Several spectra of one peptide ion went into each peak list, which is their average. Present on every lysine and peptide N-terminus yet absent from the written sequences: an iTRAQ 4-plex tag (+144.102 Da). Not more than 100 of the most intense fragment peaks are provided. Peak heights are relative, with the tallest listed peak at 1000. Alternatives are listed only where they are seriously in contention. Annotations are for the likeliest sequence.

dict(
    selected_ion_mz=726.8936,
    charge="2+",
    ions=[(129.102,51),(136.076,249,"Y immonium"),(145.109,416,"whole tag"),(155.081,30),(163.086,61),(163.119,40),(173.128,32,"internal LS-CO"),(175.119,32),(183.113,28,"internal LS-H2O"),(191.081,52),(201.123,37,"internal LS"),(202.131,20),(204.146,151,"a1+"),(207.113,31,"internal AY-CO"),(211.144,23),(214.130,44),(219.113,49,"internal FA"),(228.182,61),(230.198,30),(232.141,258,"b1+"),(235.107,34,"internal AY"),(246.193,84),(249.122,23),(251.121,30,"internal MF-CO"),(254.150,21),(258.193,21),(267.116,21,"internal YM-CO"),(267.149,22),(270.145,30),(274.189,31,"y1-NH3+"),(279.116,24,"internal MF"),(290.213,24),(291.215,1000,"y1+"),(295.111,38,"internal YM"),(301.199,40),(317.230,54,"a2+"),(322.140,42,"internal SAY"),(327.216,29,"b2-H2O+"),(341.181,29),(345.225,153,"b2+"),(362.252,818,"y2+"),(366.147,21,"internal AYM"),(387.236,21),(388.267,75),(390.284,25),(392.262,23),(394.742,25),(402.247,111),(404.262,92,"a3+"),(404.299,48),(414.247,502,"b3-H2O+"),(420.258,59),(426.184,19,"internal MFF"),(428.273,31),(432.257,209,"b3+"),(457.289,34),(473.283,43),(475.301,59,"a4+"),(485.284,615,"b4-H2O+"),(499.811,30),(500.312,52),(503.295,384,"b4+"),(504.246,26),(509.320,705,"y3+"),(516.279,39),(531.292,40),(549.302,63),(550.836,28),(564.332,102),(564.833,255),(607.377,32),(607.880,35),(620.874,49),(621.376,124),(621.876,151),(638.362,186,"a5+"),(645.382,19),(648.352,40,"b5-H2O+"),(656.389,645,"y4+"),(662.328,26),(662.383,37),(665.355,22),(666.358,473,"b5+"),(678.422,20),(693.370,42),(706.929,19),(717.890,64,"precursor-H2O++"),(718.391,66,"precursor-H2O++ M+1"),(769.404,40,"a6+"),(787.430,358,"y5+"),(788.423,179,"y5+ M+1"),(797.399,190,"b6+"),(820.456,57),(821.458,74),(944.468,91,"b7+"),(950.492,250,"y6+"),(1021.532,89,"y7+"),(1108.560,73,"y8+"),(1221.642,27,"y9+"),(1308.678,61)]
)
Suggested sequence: SLSAYMFFAK (prob. 99%)
Modifications: only the fixed ones | Chemical formula: C64[13C]6H105N13[15N]2O16S | Calculated monoisotopic mass: 1451.7726 Da | Backbone bonds with an ion: 9 of 9 | Residues the ladder does not order: none

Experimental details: Material from Plasmodium falciparum was analysed. Fragmentation method: HCD.